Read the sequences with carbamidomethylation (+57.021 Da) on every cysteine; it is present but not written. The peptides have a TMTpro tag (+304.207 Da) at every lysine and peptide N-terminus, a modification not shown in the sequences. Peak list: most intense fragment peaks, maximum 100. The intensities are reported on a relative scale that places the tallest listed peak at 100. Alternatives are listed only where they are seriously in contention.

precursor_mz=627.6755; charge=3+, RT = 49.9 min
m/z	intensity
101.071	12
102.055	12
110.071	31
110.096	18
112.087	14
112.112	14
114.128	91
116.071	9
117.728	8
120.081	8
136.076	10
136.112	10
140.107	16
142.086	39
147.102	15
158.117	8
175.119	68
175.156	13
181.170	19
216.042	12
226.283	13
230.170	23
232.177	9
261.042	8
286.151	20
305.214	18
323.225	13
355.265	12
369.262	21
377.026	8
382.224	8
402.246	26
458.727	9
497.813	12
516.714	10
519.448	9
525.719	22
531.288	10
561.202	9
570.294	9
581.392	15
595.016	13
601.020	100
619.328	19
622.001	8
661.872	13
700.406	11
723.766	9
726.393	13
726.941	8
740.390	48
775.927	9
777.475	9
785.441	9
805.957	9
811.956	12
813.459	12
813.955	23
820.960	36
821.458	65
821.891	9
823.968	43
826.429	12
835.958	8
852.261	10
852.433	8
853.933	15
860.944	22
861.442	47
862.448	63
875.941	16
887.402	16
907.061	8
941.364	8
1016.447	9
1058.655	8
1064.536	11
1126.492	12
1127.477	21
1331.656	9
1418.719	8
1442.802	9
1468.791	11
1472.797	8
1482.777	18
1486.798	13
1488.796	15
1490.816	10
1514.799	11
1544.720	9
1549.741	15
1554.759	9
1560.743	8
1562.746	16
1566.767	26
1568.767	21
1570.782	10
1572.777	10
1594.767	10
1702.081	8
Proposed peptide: KQEY[Phospho]LEVQR (confidence 99%)
Explained intensity: 22%
Protein match: Hepatocyte growth factor-regulated tyrosine kinase substrate (HGS, O14964)
Residues: 521-529
Organism: Homo sapiens
Observed mass: 1880.005 Da
Fragment assignments:
101.071	immonium Q
102.055	immonium E
112.087	immonium R-NH3
136.076	immonium Y
175.119	y1
216.042	immonium Y(ph)
286.151	y2-NH3
305.214	intact tag
369.262	b1^2
402.246	y3
497.813	b3^2
531.288	y4
595.016	precursor-H3PO4^3
619.328	b4^2
622.001	precursor-NH3^3
740.390	b6^2
887.402	y6
1016.447	y7
1126.492	y8-H2O
1127.477	y8-NH3

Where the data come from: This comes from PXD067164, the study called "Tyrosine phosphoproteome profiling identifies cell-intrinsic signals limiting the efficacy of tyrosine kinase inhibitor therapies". Sample: Homo sapiens. Conditions of this sample: material: cultured cancer cells; medium: RPMI-1640 with 10% FBS; extract: phosphotyrosine peptide immunoprecipitation then Fe-NTA enrichment. Proteins were cut into peptides with trypsin. Spectra were recorded on Orbitrap Exploris 480 using HCD fragmentation.